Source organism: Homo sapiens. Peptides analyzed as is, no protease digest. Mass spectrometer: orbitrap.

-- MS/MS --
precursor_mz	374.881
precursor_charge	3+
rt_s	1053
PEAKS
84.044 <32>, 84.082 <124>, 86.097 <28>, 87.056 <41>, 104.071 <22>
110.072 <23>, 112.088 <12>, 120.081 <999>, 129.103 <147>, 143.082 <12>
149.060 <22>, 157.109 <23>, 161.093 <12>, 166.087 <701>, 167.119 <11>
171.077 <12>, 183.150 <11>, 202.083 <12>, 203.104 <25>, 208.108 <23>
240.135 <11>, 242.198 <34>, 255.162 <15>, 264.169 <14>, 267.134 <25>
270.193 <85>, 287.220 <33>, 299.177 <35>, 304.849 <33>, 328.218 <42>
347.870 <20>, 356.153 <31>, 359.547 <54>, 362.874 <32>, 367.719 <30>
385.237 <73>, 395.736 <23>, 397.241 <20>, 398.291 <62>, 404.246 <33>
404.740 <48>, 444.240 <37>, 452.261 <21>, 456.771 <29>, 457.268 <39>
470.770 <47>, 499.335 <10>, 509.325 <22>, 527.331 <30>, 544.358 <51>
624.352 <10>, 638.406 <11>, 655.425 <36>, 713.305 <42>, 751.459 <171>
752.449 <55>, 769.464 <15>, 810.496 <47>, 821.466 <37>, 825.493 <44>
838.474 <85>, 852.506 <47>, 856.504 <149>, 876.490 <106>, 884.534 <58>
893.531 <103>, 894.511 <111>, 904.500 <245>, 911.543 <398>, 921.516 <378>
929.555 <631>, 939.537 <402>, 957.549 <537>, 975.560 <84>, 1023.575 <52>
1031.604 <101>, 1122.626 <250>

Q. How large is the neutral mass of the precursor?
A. 1121.621 Da, from (m/z − 1.00728) × 3.

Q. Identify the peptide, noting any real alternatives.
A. RLKEKNSTF
Confidence: secure, 99%

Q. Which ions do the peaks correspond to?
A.
120.081 → imm. F
166.087 → y1
929.555 → a8
957.549 → b8
939.537 → b8-H2O
1122.626 → precursor
751.459 → b6-H2O
856.504 → b7
84.082 → imm. K-NH3
270.193 → b2
385.237 → b6^2
398.291 → b3
752.449 → b6-NH3
470.770 → b8-NH3^2
328.218 → b5^2
87.056 → imm. N
655.425 → b5
242.198 → a2
84.044 → imm. E-H2O
527.331 → b4
86.097 → imm. L/I
267.134 → y2
509.325 → b4-H2O
769.464 → b6
255.162 → b4-H2O^2
264.169 → b4^2
112.088 → imm. R-NH3
202.083 → internal NS
638.406 → b5-NH3
499.335 → a4

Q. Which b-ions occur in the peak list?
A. b2, b3, b4, b5, b6, b7 and b8.

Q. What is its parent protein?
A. Serine/threonine-protein kinase WNK3 (WNK3, Q9BYP7), residues 38 to 46.

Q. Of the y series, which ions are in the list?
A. y1 and y2.